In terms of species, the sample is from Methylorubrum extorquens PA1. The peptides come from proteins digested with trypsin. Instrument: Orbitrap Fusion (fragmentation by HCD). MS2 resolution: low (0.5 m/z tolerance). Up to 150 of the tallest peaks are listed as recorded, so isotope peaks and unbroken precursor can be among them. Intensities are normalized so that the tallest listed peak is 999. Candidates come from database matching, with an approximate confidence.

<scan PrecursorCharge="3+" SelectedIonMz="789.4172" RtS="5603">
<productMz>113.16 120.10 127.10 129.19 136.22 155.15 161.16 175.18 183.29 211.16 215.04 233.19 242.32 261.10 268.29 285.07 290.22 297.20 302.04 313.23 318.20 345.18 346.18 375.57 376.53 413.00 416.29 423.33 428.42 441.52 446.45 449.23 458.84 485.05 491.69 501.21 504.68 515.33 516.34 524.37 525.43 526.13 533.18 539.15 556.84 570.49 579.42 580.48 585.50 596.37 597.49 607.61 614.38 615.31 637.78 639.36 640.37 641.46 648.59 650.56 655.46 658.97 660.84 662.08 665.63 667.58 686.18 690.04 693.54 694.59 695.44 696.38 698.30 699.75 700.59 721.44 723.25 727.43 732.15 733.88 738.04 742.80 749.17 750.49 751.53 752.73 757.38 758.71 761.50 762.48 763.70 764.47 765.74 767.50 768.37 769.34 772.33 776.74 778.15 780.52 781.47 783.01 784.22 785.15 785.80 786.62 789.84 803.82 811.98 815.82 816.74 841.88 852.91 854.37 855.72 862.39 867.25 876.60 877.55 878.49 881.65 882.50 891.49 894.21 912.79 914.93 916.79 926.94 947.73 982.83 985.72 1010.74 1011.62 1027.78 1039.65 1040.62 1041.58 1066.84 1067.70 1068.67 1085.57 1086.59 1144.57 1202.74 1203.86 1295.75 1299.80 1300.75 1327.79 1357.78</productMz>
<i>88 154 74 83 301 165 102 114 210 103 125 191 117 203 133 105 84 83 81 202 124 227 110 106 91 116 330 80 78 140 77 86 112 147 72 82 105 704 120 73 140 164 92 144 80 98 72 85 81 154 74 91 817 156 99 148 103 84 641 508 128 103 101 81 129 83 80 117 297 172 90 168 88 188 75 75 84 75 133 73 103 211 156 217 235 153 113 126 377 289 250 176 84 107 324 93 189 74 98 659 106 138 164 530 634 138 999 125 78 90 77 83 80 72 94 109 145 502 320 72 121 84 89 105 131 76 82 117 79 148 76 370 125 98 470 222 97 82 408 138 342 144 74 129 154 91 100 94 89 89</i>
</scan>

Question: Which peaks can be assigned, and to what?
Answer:
m/z 175.18: y1
m/z 345.18: y3
m/z 416.29: y4
m/z 515.33: y5
m/z 614.38: y6
m/z 761.50: y7
m/z 876.60: y8
m/z 1039.65: y9
m/z 1202.74: y10
m/z 1299.80: y11
m/z 650.56: y11^2+
m/z 894.21: y16^2+
m/z 1027.78: y19^2+
m/z 313.23: b3
m/z 580.48: b6
m/z 693.54: b7
m/z 750.49: b8
m/z 881.65: b9
m/z 441.52: b9^2+
m/z 1010.74: b10
m/z 1067.70: b11
m/z 1327.79: b13
m/z 120.10: F immonium
m/z 136.22: Y immonium
m/z 516.34: y5 iso1
m/z 615.31: y6 iso1
m/z 694.59: b7 iso1
m/z 877.55: y8 iso1
m/z 882.50: b9 iso1
m/z 1040.62: y9 iso1
m/z 1068.67: b11 iso1
m/z 1300.75: y11 iso1

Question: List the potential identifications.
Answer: {"GRVPGLLGMEGPYYDFVVAGIR": "99%"}

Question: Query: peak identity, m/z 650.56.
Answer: The ion at m/z 650.56 is y11^2+, corresponding to the last 11 residues (PYYDFVVAGIR), charge 2+.

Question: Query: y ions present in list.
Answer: y1, y3, y4, y5, y6, y7, y8, y9, y10, y11, y16 and y19.

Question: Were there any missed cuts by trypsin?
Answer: Missed cleavages: 1; C-terminal to R2.

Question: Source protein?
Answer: Metallophosphoesterase (KEC54_14405, A0AAX3W8Q7), residues 116 to 137; number of other genes with the same peptide: 2.